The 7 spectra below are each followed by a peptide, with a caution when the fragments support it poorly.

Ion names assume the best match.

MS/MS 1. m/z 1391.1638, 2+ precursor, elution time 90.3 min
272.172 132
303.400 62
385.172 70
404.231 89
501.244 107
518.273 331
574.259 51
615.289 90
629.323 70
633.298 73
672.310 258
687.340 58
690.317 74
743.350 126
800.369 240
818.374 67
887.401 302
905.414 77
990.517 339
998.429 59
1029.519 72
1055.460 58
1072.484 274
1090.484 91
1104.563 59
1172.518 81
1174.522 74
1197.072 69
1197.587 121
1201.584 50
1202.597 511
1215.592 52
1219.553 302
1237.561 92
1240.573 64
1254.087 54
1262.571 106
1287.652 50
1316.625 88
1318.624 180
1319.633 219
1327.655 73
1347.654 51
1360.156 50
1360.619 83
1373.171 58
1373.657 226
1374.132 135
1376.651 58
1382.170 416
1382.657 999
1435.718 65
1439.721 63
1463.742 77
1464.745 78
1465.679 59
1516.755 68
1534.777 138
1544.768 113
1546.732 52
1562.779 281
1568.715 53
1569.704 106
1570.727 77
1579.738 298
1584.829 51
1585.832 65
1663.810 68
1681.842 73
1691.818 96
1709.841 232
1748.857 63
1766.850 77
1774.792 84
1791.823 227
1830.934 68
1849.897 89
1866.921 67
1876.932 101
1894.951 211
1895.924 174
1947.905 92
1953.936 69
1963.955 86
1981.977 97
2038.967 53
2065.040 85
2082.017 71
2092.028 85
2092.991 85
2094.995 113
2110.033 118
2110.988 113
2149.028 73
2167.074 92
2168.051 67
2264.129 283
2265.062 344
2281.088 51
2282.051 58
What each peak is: {"y3 +WAK": 404.231, "y4 +N": 518.273, "y5 +N[Ammonia-loss]": 615.289, "y6 +G": 672.310, "y7 +A": 743.350, "y8 +G": 800.369, "y9 +S": 887.401, "y11 +GQ": 1072.484, "y12 +F": 1219.553, "y13 +V": 1318.624, "y14 +F": 1465.679, "y15 +N": 1579.738, "y17 +PD": 1791.823, "y18 +R": 1947.905, "y19 +F": 2094.995, "y22^2 +GQI": 1197.072, "y25^2 +GPF": 1347.654, "b6": 574.259, "b7 +I": 687.340, "b9 +FR": 990.517, "b11 +PD": 1202.597, "b12 +N": 1316.625, "b14 +FV": 1562.779, "b15 +F": 1709.841, "b16 +G": 1766.850, "b17 +Q": 1894.951, "b18 +S": 1981.977, "b19 +G": 2038.967, "b20 +A": 2110.033, "b21 +G": 2167.074, "y4-NH3": 501.244, "y10-NH3": 998.429, "y11-NH3": 1055.460, "y17-NH3": 1774.792, "b14-H2O": 1544.768, "b15-H2O": 1691.818, "b16-H2O": 1748.857, "b17-H2O": 1876.932, "b18-H2O": 1963.955, "b20-H2O": 2092.028, "b20-NH3": 2092.991, "b21-H2O": 2149.028, "a14": 1534.777, "a15": 1681.842, "a17": 1866.921, "a20": 2082.017, "precursor-H2O^2": 1382.170, "precursor-NH3^2": 1382.657, "y13 iso1": 1319.633}
Likeliest peptide: SGPFGQIFRPDNFVFGQSGAGN[Ammonia-loss]NWAK [0.50]; alternatively SGPFGQIFRPDNFVFGQSGAGNN[Ammonia-loss]WAK [0.25]; alternatively another sequence or form [0.25]

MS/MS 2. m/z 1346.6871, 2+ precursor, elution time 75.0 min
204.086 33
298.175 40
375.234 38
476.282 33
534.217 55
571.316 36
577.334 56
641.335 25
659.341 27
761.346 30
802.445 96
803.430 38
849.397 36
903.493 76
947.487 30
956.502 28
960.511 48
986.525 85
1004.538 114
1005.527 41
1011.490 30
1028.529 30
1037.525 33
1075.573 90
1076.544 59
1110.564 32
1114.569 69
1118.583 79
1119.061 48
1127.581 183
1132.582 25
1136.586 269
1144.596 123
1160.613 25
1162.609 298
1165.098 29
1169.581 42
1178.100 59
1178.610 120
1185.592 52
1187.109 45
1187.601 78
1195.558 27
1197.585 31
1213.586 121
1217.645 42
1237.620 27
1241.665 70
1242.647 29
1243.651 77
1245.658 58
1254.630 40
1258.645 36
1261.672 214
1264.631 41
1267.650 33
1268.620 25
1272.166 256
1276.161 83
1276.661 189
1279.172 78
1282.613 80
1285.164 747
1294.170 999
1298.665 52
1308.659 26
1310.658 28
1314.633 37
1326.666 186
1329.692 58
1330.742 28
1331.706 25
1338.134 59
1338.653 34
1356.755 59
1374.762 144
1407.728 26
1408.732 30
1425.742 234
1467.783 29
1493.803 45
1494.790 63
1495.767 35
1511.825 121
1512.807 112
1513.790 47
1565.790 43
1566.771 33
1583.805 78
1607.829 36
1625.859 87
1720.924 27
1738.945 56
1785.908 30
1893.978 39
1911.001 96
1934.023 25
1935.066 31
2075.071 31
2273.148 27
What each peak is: {"y3 +SLR": 375.234, "y4 +T": 476.282, "y5 +T": 577.334, "y12": 1267.650, "b8": 849.397, "b10 +LN": 1076.544, "b11 +H": 1213.586, "b12 +L": 1326.666, "b13 +V": 1425.742, "b15 +SA": 1583.805, "y8-H2O": 802.445, "y8-NH3": 803.430, "b3-H2O": 298.175, "b6-H2O": 659.341, "b11-H2O": 1195.558, "b12-H2O": 1308.659, "b13-H2O": 1407.728, "b13-NH3": 1408.732, "b14-NH3": 1495.767, "b15-H2O": 1565.790, "b15-NH3": 1566.771, "a11": 1185.592}
Likeliest peptide: LTTPTYGDLNHLVSATM[Carbamidomethyl]SGVTTSLR [0.40]; alternatively another sequence or form [0.60]

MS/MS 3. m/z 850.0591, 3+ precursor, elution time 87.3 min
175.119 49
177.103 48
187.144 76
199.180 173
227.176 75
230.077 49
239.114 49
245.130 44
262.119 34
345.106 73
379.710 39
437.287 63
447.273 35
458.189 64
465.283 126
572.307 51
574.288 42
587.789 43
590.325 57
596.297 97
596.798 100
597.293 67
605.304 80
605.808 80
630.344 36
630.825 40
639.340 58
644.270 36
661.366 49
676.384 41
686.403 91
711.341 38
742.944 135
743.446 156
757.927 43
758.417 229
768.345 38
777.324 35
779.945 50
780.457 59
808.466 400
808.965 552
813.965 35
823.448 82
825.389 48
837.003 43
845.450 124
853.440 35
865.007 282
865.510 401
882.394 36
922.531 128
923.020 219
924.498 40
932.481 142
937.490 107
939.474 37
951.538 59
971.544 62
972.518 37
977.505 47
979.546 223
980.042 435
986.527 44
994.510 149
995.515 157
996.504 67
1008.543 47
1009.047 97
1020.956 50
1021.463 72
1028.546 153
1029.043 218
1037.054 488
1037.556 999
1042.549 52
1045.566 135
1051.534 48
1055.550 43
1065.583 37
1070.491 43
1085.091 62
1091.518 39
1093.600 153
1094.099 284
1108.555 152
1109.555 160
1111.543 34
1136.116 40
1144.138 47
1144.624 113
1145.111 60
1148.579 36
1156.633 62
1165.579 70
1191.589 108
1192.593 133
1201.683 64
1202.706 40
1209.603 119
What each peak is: {"y7": 853.440, "y8 +A": 924.498, "y9 +A": 995.515, "y11 +VD": 1209.603, "y11^2": 605.304, "y18^2": 1020.956, "y19^2 +V": 1070.491, "b3 +GFG": 262.119, "y11-H2O": 1191.589, "y11-NH3": 1192.593, "y11-H2O^2": 596.297, "y11-NH3^2": 596.798, "b8-H2O": 825.389, "a2": 177.103, "y11^2 iso1": 605.808, "y18^2 iso1": 1021.463}
Likeliest peptide: GFGFVTYATVEEVDAAMNARPHK + a calcium ion in place of two protons (+37.947 Da) (site open) [0.40]; alternatively another sequence or form [0.60]

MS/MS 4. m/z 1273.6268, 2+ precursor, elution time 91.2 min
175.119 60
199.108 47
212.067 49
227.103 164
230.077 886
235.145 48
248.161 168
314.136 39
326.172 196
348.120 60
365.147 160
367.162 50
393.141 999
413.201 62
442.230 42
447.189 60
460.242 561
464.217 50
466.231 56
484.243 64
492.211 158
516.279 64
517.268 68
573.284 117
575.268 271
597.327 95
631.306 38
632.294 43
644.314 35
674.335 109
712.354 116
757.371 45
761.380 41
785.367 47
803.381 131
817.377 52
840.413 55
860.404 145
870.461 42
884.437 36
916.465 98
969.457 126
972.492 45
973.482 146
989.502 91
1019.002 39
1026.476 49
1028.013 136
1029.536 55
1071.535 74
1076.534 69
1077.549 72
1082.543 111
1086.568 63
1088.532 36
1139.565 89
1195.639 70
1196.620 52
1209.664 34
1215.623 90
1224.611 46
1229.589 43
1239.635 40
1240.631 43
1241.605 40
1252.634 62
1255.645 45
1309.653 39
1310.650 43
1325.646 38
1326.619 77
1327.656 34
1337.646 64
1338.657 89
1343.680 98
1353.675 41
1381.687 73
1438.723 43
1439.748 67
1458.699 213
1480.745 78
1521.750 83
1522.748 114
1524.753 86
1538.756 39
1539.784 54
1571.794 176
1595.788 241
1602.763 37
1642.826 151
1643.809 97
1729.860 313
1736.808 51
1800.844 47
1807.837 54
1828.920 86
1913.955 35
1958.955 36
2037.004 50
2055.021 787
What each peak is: {"y2 +TK": 248.161, "y4 +PD": 460.242, "y5 +D": 575.268, "y6 +V": 674.335, "y7 +E": 803.381, "y8 +I": 916.465, "y10 +E[Carbamidomethyl]I": 1215.623, "y11 +Q": 1343.680, "y12 +D": 1458.699, "y13 +L": 1571.794, "y14 +A": 1642.826, "y15 +S": 1729.860, "y16 +V": 1828.920, "y18 +PE": 2055.021, "y18^2": 1028.013, "y19^2 +V": 1077.549, "b2 +DN": 230.077, "b3 +Y": 393.141, "b4 +V": 492.211, "b7 +PEV": 817.377, "b10 +SAL": 1088.532, "y4-H2O": 442.230, "y7-H2O": 785.367, "y18-H2O": 2037.004, "y18-H2O^2": 1019.002, "b2-H2O": 212.067, "a3": 365.147, "a4": 464.217, "PE-CO internal": 199.108, "PE internal": 227.103, "PDT internal": 314.136, "VPE internal": 326.172, "PEVS internal": 413.201, "PEVSA internal": 484.243, "PEVSAL internal": 597.327}
Likeliest peptide: DNYVPEVSALDQE[Carbamidomethyl]IIEVDPDTK [0.20]; alternatively DNYVPEVSALDQEIIE[Carbamidomethyl]VDPDTK [0.10]; alternatively another sequence or form [0.70]

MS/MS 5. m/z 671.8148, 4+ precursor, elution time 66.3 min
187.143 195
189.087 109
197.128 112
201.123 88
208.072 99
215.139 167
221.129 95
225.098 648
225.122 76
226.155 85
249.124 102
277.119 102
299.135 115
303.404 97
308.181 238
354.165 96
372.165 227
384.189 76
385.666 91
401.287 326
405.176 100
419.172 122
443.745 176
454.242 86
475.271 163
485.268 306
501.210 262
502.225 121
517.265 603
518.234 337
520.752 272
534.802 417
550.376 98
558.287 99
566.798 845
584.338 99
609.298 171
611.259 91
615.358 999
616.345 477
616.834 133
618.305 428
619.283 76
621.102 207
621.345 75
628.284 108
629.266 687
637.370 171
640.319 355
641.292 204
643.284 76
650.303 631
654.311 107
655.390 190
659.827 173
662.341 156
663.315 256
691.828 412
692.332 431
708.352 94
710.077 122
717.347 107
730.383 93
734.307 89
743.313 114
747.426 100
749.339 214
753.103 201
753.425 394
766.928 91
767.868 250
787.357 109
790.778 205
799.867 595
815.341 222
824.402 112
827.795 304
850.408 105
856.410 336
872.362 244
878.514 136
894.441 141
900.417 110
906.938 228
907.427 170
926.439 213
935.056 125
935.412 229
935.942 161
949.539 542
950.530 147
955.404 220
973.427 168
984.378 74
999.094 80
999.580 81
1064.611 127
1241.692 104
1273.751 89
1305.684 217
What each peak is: {"y5": 615.358, "y5^2": 308.181, "y6 +D": 730.383, "y7^2 +R": 443.745, "y8^2 +M[Oxidation]": 517.265, "y9^2 +V": 566.798, "y11^2 +C[Trioxidation]V": 691.828, "y12^2 +D": 749.339, "y13^2 +T": 799.867, "y14^2 +L": 856.410, "y15^2 +T": 906.938, "b2 +SH": 225.098, "b3 +F": 372.165, "b4 +E": 501.210, "b5 +Q": 629.266, "b6 +W": 815.341, "b7 +G": 872.362, "b8 +T": 973.427, "y8-CH4SO^2": 485.268, "y9-CH4SO^2": 534.802, "y9-NH3^2": 558.287, "y11-CH4SO^2": 659.827, "y12-CH4SO^2": 717.347, "y13-CH4SO^2": 767.868, "y16-H2O^2": 926.439, "b5-H2O": 611.259, "b8-H2O": 955.404, "b11-NH3^2": 643.284, "a6": 787.357, "FEQ internal": 405.176, "M[Oxidation]RD internal": 419.172, "y11^2 iso1": 692.332}
Likeliest peptide: SHFEQWGTLTDC[Trioxidation]VVM[Oxidation]RDPNTKR [0.70]; alternatively another sequence or form [0.30]

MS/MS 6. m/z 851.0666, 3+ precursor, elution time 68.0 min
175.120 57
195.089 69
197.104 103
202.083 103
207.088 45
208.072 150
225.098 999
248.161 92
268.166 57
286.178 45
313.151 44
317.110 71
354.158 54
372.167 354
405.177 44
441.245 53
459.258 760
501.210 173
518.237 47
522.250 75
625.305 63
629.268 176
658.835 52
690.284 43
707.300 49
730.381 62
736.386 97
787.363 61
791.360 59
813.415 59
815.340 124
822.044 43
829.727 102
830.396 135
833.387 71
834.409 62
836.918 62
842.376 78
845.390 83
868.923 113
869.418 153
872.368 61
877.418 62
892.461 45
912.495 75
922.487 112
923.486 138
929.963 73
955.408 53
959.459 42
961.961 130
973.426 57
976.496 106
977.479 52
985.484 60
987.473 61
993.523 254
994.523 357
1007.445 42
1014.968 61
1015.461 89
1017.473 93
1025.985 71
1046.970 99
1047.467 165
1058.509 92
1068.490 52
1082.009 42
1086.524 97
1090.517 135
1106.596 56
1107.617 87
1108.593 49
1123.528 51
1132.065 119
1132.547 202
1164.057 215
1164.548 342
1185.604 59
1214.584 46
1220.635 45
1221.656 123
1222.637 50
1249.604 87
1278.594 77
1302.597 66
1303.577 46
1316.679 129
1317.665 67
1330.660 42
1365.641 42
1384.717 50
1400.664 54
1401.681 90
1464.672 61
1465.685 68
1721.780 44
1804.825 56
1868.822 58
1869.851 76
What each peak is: {"y2 +TK": 248.161, "y4 +PN": 459.258, "y6 +RD": 730.381, "y7 +M[Oxidation]": 877.418, "y8 +V": 976.496, "y10 +C[Propionamide]V": 1249.604, "y10^2": 625.305, "y12 +TD": 1465.685, "y15^2 +GTL": 868.923, "y16^2 +W": 961.961, "y17^2 +Q": 1025.985, "y18^2 +E": 1090.517, "y19^2 +F": 1164.057, "b2 +SH": 225.098, "b3 +F": 372.167, "b4 +E": 501.210, "b5 +Q": 629.268, "b6 +W": 815.340, "b7 +G": 872.368, "b8 +T": 973.426, "b11 +LTD": 1302.597, "b17^2": 1046.970, "y4-H2O": 441.245, "y8-CH4SO": 912.495, "y8-NH3": 959.459, "y10-CH4SO": 1185.604, "y12-CH4SO": 1401.681, "y15-CH4SO^2": 836.918, "y16-CH4SO^2": 929.963, "y17-NH3^2": 1017.473, "y18-CH4SO^2": 1058.509, "y18-NH3^2": 1082.009, "b2-H2O": 207.088, "b3-H2O": 354.158, "b8-H2O": 955.408, "b9-H2O": 1068.490, "a2": 197.104, "precursor-CH4SO^3": 829.727, "precursor-NH3^3": 845.390, "PNT internal": 313.151, "FEQ internal": 405.177, "VM[Oxidation]RD internal": 518.237, "y15^2 iso1": 869.418, "b17^2 iso1": 1047.467}
Likeliest peptide: SHFEQWGTLTDC[Propionamide]VVM[Oxidation]RDPNTK [0.75]; alternatively another sequence or form [0.25]

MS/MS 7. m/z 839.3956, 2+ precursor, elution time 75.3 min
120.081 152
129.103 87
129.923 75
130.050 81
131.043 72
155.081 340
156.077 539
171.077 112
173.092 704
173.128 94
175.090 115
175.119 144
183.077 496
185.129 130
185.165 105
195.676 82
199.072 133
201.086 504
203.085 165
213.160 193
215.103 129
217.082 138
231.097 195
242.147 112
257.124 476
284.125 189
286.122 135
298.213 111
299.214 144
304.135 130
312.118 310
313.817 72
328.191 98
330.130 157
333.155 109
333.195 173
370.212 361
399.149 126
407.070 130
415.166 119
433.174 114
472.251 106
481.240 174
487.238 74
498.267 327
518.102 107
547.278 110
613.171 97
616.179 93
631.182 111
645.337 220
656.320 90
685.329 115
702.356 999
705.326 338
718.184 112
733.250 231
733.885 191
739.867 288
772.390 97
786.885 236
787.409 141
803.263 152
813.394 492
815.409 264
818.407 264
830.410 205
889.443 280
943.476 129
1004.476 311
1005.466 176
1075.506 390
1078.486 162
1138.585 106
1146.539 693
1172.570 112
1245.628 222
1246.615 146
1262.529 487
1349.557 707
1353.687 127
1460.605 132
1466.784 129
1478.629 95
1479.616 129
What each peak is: {"y2 +WK": 333.195, "y5 +GEE[Carbamidomethyl]": 705.326, "y6 +L": 818.407, "y7 +A": 889.443, "y8 +D": 1004.476, "y9 +A": 1075.506, "y10 +A": 1146.539, "y11 +V": 1245.628, "b2 +MA": 203.085, "b3 +T": 304.135, "b4 +E": 433.174, "y1-H2O": 129.103, "b3-H2O": 286.122, "b4-H2O": 415.166, "b7-H2O": 656.320, "a2": 175.090}
Likeliest peptide: MATEVAADALGEE[Carbamidomethyl]WK [0.35]; alternatively MATEVAADALGE[Carbamidomethyl]EWK [0.35]; alternatively another sequence or form [0.30]

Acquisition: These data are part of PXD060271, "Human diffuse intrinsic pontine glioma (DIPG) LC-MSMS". Species of origin: Homo sapiens. The study examines how H3.3K27M oncohistones drive CREB5/ID1 expression to sustain stem-like states in diffuse intrinsic pontine glioma (DIPG) cells, and how CREB5 works with the chromatin remodeler BRG1. This dataset is an anti-Flag immunoprecipitation mass spectrometry experiment in DIPG cells, comparing a Flag-tagged bait with an empty vector control. Conditions of this sample: material: cells; extract: anti-Flag immunoprecipitation. Proteolysis was carried out with trypsin. Instrument: Q Exactive HF (fragmentation by HCD).